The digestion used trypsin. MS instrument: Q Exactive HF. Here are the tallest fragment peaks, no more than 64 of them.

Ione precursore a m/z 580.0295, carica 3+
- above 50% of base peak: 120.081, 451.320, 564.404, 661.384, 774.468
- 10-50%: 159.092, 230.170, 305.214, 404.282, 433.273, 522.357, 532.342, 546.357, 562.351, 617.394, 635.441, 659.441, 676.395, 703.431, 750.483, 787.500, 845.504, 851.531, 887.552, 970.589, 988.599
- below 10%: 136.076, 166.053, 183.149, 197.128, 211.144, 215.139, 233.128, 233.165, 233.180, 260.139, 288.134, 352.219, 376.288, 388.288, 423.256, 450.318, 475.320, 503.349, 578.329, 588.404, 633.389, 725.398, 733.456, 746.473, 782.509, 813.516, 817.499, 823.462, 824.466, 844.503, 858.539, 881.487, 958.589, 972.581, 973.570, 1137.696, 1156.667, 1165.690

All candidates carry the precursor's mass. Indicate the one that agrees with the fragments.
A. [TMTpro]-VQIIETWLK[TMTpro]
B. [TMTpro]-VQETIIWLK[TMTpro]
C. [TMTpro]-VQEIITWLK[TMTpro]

[TMTpro]-VQEIITWLK[TMTpro], candidate C. Series b and y, matched ions: 8 for A, 7 for B and 10 for C.

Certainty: 99%
Peaks accounted for: 451.320 is y1, 564.404 is y2, 750.483 is y3, 851.531 is y4, 404.282 is b1, 532.342 is b2, 661.384 is b3, 774.468 is b4, 887.552 is b5, 988.599 is b6, 733.456 is y3-NH3, 970.589 is b6-H2O, 1156.667 is b7-H2O, 376.288 is a1, 633.389 is a3, 746.473 is a4, 197.128 is int IT-H2O, 215.139 is int IT, 260.139 is int TW-CO, 288.134 is int TW, 159.092 is immonium W, 305.214 is cleaved tag